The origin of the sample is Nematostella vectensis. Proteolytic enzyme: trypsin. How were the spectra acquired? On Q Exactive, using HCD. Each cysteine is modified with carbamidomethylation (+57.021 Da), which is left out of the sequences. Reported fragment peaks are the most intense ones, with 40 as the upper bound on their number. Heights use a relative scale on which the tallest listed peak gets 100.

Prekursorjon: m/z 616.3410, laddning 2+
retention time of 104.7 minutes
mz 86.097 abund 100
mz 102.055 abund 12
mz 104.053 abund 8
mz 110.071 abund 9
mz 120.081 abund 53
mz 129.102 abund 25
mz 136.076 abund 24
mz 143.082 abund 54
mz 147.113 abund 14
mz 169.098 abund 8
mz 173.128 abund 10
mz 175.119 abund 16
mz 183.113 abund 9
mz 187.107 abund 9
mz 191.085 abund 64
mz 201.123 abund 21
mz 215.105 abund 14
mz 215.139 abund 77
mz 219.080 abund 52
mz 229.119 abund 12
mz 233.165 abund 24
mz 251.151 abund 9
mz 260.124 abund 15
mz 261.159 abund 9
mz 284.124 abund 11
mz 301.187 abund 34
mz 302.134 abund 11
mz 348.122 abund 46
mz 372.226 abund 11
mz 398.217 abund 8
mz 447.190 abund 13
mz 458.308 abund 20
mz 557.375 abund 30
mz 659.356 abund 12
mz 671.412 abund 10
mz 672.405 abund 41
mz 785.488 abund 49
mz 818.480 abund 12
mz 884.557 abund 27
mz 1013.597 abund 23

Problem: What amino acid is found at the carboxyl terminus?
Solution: Arginine, written R.

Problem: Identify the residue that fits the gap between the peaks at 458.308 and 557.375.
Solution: Between the peaks lies a gap of 99.067, matching valine (V), for which the residue mass is 99.068.

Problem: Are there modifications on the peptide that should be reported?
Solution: No, none to report.

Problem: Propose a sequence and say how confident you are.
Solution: SMEVIDVGLLR
Confidence: secure, 99%

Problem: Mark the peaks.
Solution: 175.119 (y_1) | 458.308 (y_4) | 557.375 (y_5) | 672.405 (y_6) | 785.488 (y_7) | 884.557 (y_8) | 1013.597 (y_9) | 219.080 (b_2) | 348.122 (b_3) | 447.190 (b_4) | 191.085 (a_2) | 201.123 (internal-EV-CO) | 229.119 (internal-EV) | 86.097 (immonium L/I) | 102.055 (immonium E) | 104.053 (immonium M)
Another precursor seems to contribute: VDSLFSVIAPGK, charge 2, m/z 616.85; its peaks: 147.113 (y_1) | 301.187 (y_3) | 302.134 (b_3) | 372.226 (y_4) | 671.412 (y_7) | 818.480 (y_8)